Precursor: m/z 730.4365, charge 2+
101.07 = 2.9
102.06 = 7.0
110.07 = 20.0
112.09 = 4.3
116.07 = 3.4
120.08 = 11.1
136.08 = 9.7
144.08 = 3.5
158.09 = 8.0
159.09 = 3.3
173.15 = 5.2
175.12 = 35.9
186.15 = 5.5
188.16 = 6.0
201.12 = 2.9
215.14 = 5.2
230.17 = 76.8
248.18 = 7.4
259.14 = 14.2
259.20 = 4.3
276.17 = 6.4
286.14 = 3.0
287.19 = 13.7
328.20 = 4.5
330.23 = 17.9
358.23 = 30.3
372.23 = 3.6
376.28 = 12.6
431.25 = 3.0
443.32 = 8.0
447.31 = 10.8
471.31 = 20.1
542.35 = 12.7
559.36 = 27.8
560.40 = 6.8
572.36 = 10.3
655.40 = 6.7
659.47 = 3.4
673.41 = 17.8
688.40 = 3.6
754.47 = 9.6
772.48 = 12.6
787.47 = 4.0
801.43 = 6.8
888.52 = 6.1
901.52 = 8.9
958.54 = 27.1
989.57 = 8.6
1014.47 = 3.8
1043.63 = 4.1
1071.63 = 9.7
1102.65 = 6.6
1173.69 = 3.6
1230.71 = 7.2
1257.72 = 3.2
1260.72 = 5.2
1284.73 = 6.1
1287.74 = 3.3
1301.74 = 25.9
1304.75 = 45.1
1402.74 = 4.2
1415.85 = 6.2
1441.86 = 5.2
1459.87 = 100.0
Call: [TMT6plex]-GALTTVEGLITR (firm, 99%)
Modifications: a TMT 6/10/11-plex tag on the N-terminus; Chemical formula: C61[13C]4H115N16[15N]O20; Monoisotopic mass: 1458.8609 Da; Error: -1.7 ppm; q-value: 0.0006; Precursor neutral mass: 1458.858 Da
Explained peaks:
102.06 → immonium E
112.09 → immonium R-NH3
158.09 → y1-NH3
175.12 → y1
201.12 → int(TV)
215.14 → int(LT)
230.17 → tag ion
259.14 → y2-NH3
259.20 → a1
276.17 → y2
286.14 → int(VEG)
287.19 → b1
330.23 → a2
358.23 → b2
372.23 → y3-NH3
443.32 → a3
471.31 → b3
559.36 → y5
572.36 → b4
655.40 → b5-H2O
673.41 → b5
688.40 → y6
754.47 → b6-H2O
772.48 → b6
787.47 → y7
888.52 → y8
901.52 → b7
958.54 → b8
989.57 → y9
1043.63 → a9
1071.63 → b9
1102.65 → y10
1173.69 → y11
1459.87 → precursor

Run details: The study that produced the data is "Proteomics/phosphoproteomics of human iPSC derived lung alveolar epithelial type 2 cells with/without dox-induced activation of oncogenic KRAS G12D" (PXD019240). Species sampled: Homo sapiens. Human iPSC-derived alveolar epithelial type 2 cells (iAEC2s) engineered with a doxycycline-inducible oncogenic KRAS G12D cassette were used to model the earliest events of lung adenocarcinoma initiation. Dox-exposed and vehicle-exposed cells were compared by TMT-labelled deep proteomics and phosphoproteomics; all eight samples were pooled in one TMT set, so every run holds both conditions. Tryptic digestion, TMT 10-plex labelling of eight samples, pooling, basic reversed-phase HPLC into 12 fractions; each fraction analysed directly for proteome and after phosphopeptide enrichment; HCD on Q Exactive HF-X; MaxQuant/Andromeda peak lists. Sample details: strain: iPSC line with NKX2-1 GFP and SFTPC tdTomato reporters; material: iPSC-derived alveolar epithelial type 2 cells; genotype: doxycycline-inducible KRAS G12D in AAVS1; extract: whole proteome; tmt mix: doxycycline vs vehicle. Enzyme: trypsin. Mass spectrometer used: Q Exactive HF-X. The peak lists were processed by MaxQuant, which moves fragments of known charge to their 1+ m/z.